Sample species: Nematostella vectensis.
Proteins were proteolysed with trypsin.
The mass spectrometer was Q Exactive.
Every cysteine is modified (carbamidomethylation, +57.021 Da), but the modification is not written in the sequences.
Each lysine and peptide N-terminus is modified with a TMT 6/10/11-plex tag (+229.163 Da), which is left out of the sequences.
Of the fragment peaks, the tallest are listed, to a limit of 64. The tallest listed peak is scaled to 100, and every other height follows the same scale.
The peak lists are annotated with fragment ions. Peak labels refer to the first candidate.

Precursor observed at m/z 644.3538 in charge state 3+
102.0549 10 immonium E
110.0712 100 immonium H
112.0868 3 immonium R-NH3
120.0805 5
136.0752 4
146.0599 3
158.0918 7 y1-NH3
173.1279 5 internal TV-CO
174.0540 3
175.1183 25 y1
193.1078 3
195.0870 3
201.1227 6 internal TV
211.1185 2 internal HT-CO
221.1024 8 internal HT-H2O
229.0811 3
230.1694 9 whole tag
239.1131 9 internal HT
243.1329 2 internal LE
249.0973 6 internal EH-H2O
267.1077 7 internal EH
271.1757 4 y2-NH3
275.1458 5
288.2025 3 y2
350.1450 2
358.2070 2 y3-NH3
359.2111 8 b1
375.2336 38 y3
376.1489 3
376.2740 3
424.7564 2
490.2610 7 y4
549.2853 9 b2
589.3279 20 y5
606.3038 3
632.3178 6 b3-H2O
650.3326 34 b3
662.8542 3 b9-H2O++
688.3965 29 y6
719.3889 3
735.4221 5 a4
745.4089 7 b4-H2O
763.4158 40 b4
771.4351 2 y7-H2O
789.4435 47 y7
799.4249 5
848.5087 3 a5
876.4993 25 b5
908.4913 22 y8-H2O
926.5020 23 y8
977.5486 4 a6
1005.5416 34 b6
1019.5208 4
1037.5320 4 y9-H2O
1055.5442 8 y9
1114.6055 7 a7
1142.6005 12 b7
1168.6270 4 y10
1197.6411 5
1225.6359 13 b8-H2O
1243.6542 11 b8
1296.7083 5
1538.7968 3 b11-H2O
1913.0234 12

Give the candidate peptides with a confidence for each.
EW[Trp->Kynurenin]TLLEHTVVDSLR, probability 90%

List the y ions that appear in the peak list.
y1, y2, y3, y4, y5, y6, y7, y8, y9 and y10.